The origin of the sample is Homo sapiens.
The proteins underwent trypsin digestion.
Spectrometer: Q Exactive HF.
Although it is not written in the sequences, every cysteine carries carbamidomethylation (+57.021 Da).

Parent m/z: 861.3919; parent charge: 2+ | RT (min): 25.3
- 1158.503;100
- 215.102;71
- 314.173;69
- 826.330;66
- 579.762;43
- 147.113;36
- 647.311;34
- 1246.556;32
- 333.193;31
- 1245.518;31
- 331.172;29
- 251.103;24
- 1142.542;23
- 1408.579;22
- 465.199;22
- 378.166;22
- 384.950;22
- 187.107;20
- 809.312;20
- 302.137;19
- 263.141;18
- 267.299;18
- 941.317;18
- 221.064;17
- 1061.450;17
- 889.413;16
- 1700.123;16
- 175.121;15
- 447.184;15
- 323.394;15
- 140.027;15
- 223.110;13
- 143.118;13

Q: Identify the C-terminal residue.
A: Lysine [K].

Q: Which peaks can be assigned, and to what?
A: y1+ (147.113), y2+ (333.193), y5+ (647.311), y7+ (889.413), y9+ (1061.450), y10+ (1158.503), y10++ (579.762), b2+ (215.102), b3+ (314.173), a2+ (187.107), int. YS (251.103), int. DVY (378.166), int. DVYS (465.199)

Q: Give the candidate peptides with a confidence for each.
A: VDVYSPGDNQAQDWK
Confidence: confident, 99%

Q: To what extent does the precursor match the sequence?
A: Calculated m/z: 861.3919; error: 0.0 ppm.

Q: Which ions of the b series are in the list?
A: b2 and b3.